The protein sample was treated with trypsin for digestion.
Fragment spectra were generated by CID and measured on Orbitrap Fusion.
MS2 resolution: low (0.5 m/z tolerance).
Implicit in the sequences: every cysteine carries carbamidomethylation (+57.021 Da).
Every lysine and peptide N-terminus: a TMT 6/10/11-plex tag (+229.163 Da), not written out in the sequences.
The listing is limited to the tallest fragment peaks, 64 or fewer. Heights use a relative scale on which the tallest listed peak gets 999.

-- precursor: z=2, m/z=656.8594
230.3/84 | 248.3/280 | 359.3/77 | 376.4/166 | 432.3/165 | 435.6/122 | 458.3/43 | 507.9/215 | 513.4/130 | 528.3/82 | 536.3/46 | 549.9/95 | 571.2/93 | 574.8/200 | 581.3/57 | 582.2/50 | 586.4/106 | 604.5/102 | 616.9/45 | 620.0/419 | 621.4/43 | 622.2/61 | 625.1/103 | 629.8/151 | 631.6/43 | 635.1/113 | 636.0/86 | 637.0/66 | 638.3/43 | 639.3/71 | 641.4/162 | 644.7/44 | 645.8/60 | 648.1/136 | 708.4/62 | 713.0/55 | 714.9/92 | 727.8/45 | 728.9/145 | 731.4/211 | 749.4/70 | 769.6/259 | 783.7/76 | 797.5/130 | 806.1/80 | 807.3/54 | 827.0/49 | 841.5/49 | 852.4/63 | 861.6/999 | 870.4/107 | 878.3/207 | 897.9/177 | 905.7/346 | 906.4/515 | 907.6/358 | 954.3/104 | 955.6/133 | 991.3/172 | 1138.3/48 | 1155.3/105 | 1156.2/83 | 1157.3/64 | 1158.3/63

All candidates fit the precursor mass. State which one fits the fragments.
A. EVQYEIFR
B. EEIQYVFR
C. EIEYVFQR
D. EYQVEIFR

EVQYEIFR, choice A.

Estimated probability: 99%
Peak assignments: b1 = 359.3, b2 = 458.3, b3 = 586.4, b4-H2O = 731.4, b4 = 749.4, b5 = 878.3, y7 = 954.3, b6 = 991.3, b7 = 1138.3